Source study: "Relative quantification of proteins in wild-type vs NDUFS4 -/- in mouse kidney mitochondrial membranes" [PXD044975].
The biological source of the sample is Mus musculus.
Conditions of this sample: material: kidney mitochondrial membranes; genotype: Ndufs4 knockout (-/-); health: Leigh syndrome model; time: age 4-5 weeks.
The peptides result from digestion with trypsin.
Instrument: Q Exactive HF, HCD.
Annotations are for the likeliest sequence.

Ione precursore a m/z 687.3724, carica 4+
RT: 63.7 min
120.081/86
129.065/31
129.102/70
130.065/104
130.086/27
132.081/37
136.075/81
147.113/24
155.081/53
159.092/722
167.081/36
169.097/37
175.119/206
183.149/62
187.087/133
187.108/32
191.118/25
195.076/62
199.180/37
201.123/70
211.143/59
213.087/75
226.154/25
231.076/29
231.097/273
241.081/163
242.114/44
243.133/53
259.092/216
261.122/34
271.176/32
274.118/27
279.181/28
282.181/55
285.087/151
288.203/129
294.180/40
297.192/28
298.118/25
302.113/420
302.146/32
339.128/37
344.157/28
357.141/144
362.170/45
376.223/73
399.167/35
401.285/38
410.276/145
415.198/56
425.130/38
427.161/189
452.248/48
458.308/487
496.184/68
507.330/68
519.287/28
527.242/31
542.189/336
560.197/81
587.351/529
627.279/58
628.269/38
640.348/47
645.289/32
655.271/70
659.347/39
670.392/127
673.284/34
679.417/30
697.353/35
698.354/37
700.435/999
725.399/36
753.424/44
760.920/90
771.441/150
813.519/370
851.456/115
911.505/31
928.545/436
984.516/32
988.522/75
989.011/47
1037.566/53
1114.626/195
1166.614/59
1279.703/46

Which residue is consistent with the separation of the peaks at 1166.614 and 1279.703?
The two peaks differ by 113.089; this matches leucine or isoleucine (L/I), residue mass 113.084.

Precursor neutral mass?
2745.460 Da, obtained as 4 × (m/z − 1.00728).

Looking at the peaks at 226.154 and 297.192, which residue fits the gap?
Measured gap 71.038 versus residue mass 71.037: a match to alanine (A).

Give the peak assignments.
mz,ion
147.113,y1 +K
294.180,y2 +F
452.248,y4 +SA
679.417,y6 +KV
851.456,y8 +GD
1037.566,y10 +SV
519.287,y10^2+
1166.614,y11 +E
1279.703,y12 +I
640.348,y12^2+
725.399,y14^2+ +GI
760.920,y15^2+ +A
988.522,y20^2+
659.347,y20^3+
226.154,b2 +KP
297.192,b3 +A
410.276,b4 +L
507.330,b5 +P
670.392,b6 +Y
771.441,b7 +T
129.102,y1-H2O
130.086,y1-NH3
279.181,b3-H2O
753.424,b7-H2O
120.081,immonium F
136.075,immonium Y

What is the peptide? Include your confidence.
  KPALPYTPGSDVAGIIESVGDKVSAFK (secure)